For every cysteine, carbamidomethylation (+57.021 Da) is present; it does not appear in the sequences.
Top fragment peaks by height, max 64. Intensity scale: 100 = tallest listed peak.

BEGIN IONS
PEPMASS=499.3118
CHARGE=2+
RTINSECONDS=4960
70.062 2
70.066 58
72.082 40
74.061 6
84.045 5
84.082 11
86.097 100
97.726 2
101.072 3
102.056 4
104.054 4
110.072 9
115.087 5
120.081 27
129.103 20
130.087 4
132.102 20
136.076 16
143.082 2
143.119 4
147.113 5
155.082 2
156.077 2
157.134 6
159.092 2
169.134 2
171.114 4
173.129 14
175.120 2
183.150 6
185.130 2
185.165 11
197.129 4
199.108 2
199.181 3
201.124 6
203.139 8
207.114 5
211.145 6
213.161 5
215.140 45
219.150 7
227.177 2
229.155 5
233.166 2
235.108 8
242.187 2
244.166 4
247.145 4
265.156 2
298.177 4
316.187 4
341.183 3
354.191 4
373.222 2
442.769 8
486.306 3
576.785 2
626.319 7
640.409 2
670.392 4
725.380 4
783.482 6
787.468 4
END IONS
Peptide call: LPFKPVTPV (confidence 98%)
PTMs: none | Chemical formula: C50H80N10O11 | Calculated mass: 996.6008 Da | Explained intensity: 64% | Cleavages seen: 6 of 8 | Protein match: NADPH--cytochrome P450 reductase (NEMVEDRAFT_v1g187451, A7SA55) | Order taken from the database: P5-V6, P8-V9
Annotated peaks:
y2: 215.140
y3: 316.187
y6: 640.409
y7: 787.468
y8++: 442.769
b2: 211.145
b4: 486.306
b7: 783.482
y2-H2O: 197.129
y3-H2O: 298.177
a2: 183.150
int(TP-CO): 171.114
int(VT-CO): 173.129
int(TP): 199.108
int(VT): 201.124
int(PFK): 373.222
int(PFKPVT): 670.392
imm. P: 70.066
imm. V: 72.082
imm. T: 74.061
imm. K-NH3: 84.082
imm. L/I: 86.097
imm. F: 120.081

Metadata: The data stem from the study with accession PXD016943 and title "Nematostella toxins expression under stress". The sample was sourced from Nematostella vectensis. Recorded for this sample: material: whole polyps (3 females pooled); strain: North Carolina population; treatment: control (20 °C, normal conditions). The peptides result from digestion with trypsin. Fragment spectra were generated by HCD and measured on Q Exactive.